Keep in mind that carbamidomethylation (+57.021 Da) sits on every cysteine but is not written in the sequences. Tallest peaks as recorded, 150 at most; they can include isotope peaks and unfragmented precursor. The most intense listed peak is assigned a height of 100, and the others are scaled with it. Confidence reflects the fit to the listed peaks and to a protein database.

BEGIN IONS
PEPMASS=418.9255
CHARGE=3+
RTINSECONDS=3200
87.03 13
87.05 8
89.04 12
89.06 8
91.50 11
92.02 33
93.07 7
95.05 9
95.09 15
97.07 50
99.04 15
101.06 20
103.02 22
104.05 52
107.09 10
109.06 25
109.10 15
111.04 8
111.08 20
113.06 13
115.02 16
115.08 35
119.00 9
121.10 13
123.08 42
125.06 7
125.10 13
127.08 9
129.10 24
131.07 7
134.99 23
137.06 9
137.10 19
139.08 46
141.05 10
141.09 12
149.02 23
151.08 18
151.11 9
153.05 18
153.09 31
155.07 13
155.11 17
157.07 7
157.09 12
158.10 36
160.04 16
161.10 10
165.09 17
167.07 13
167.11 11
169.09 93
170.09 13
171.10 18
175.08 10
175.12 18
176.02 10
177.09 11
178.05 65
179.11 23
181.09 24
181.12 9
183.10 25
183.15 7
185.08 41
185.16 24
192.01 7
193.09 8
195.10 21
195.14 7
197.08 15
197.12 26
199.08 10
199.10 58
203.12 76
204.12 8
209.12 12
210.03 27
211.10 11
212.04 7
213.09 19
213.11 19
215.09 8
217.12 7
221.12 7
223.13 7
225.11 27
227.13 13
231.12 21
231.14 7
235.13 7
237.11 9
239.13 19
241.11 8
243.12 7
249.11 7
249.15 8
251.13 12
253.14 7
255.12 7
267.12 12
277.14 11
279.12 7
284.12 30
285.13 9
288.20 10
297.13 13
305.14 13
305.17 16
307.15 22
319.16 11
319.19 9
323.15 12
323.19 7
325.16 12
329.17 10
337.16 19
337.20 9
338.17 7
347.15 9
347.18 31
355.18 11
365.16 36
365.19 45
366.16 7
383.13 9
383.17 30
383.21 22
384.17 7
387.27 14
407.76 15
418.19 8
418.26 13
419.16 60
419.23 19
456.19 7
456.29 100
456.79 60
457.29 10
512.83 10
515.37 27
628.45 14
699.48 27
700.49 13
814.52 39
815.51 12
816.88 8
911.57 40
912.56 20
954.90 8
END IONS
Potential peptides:
1. MVIPDALKVLR: 99%
Modified residues: none
Elemental formula: C57H103N15O14S
Theoretical neutral mass: 1253.7530 Da
Share of listed intensity explained: 22%
Bonds covered: 9 of 10
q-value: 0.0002
Stretches of unproven order: M1-V2
Matched peaks: y1 175.12; y2 288.20; y3 387.27; y4 515.37; y5 628.45; y6 699.48; y7 814.52; y7^2+ 407.76; y8 911.57; y8^2+ 456.29; y9^2+ 512.83; b2 231.12; a2 203.12; int. PDA 284.12; imm M 104.05; a2 iso1 204.12; y8^2+ iso1 456.79; y8^2+ iso2 457.29; y6 iso1 700.49; y7 iso1 815.51; y8 iso1 912.56

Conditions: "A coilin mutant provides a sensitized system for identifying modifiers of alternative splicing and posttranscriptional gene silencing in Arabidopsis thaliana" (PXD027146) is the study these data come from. Sampled organism(s): Arabidopsis thaliana. Proteolytic enzyme: trypsin. The spectra come from Q Exactive, and fragmentation was by HCD.